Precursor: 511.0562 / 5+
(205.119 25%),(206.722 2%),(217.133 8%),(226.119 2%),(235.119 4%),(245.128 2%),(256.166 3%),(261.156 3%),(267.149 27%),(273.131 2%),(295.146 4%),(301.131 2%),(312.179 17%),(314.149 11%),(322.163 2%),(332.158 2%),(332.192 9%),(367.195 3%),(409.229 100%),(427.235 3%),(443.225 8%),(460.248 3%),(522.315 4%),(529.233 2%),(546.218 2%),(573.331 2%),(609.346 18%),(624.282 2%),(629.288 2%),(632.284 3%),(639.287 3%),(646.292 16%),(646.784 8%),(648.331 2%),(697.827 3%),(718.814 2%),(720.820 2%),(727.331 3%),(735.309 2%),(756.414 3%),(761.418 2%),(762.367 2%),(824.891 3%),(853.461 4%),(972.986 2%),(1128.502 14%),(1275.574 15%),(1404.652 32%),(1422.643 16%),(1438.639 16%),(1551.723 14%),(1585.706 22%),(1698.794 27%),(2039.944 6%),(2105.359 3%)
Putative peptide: FFTREPQDTYHYLPFSLPHR
Probability correct: 0.90
PTMs: none
Monoisotopic mass: 2550.2444 Da
Intensity explained: 61%
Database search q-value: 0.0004
Organism: Homo sapiens
Order not fixed by the main ion series: T3-H11, H19-R20
Annotation:
312.179  y2
409.229  y3
205.119  y3²⁺
522.315  y4
609.346  y5
756.414  y6
853.461  y7
427.235  y7²⁺
295.146  b2
1422.643  b11
1585.706  b12
529.233  b12³⁺
1698.794  b13
267.149  a2
217.133  internal PF-CO
226.119  internal PQ
235.119  internal PH
245.128  internal PF
301.131  internal YH
314.149  internal PFS-H2O
332.158  internal PFS

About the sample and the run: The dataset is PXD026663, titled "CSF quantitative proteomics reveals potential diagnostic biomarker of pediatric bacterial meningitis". Source organism: Homo sapiens. CSF 50 ul, RapigestSF denaturation, DTT reduction, IAM alkylation, overnight trypsin digestion, desalting; nanoLC (EASY-nLC 1000) Q Exactive Plus, 120 min gradient, DDA HCD. The sample: material: cerebrospinal fluid. Proteins were proteolysed with trypsin. Fragments with a clear isotope pattern were recalculated as singly charged ions.